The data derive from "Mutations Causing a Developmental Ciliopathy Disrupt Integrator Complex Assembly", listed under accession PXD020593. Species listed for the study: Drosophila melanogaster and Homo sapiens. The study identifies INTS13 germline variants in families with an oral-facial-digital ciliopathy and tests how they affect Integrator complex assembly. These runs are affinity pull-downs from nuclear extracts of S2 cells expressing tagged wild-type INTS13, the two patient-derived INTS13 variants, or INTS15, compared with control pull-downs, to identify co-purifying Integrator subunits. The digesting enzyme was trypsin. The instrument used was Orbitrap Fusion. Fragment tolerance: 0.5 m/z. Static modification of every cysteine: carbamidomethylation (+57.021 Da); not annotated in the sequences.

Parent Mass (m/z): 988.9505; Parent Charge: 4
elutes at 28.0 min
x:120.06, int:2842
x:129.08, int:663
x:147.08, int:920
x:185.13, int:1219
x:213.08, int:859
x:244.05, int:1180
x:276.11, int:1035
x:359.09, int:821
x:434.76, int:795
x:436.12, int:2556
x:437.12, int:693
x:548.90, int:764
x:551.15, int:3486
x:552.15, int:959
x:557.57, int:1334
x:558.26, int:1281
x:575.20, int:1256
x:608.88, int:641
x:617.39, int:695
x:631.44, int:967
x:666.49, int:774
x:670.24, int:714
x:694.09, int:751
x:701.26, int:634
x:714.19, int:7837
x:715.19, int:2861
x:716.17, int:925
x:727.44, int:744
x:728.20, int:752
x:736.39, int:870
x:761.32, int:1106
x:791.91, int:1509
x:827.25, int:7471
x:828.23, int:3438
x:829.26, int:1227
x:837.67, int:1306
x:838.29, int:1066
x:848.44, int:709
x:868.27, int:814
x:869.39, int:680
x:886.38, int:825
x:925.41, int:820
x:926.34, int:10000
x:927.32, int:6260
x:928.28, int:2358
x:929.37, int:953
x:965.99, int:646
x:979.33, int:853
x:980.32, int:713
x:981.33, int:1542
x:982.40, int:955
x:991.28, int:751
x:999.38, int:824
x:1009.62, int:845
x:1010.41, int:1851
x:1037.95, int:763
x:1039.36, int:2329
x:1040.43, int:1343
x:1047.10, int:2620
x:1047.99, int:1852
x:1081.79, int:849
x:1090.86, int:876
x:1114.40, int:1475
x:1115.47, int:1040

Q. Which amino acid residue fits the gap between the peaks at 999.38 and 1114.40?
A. Subtraction gives 115.02, which matches the residue mass of aspartate (D) (115.03).

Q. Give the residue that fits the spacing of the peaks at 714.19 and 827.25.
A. For a gap of 113.06, the match is leucine or isoleucine (L/I), with residue mass 113.08.

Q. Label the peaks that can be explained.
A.
mz,ion
147.08,y1
276.11,y2
436.12,y3
551.15,y4
714.19,y5
827.25,y6
926.34,y7
1039.36,y8
244.05,b2
701.26,b6
886.38,b8
999.38,b9
1114.40,b10
631.44,b11++
1047.10,b19++
1090.86,b20++
129.08,y1-H2O
1037.95,b19-H2O++
868.27,b8-H2O or y22-H2O+++
981.33,b9-H2O or b18-H2O++
120.06,F immonium
437.12,y3 iso1
552.15,y4 iso1
715.19,y5 iso1
828.23,y6 iso1
927.32,y7 iso1
1040.43,y8 iso1
1115.47,b10 iso1

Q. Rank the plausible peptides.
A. ENTDKINAIDFAPNGEHLISCSEDDQIVIYDCEK 99%

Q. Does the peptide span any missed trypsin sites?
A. Count: 1. Location: after K5.

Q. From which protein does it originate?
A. WD repeat-containing protein 82 (Wdr82, Q9VLN1, Drosophila melanogaster), residues 21 to 54.

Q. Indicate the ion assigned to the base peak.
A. The peak at m/z 926.34 is the ion y7, which here means the last 7 residues (VIYDCEK), charge 1+.

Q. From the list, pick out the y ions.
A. y1, y2, y3, y4, y5, y6, y7 and y8.